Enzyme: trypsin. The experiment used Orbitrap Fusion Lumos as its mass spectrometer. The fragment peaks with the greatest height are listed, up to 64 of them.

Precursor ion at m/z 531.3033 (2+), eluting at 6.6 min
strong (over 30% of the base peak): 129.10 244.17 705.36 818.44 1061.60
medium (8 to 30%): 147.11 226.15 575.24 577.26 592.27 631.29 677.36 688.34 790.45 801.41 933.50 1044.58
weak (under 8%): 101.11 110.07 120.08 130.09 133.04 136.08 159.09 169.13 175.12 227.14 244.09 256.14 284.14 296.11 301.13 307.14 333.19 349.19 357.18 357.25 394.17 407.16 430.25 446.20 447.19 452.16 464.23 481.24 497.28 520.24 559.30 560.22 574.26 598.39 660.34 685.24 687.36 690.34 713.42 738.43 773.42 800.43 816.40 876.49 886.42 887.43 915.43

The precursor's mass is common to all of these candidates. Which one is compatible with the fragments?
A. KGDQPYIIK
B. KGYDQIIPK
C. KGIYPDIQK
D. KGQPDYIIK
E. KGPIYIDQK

Option B: KGYDQIIPK.

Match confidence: 99%
Identified fragments: y1 = 147.11, y2 = 244.17, y3 = 357.25, y5 = 598.39, y6 = 713.42, y7 = 876.49, y8 = 933.50, b3 = 349.19, b5 = 592.27, b6 = 705.36, b7 = 818.44, y1-H2O = 129.10, y1-NH3 = 130.09, y2-H2O = 226.15, y2-NH3 = 227.14, b4-H2O = 446.20, b4-NH3 = 447.19, b5-H2O = 574.26, b5-NH3 = 575.24, b6-NH3 = 688.34, b7-H2O = 800.43, b7-NH3 = 801.41, a1 = 101.11, a6 = 677.36, a7 = 790.45, precursor = 1061.60, internal DQ = 244.09, internal DQI = 357.18, internal YDQ = 407.16, internal YDQI = 520.24, imm Y = 136.08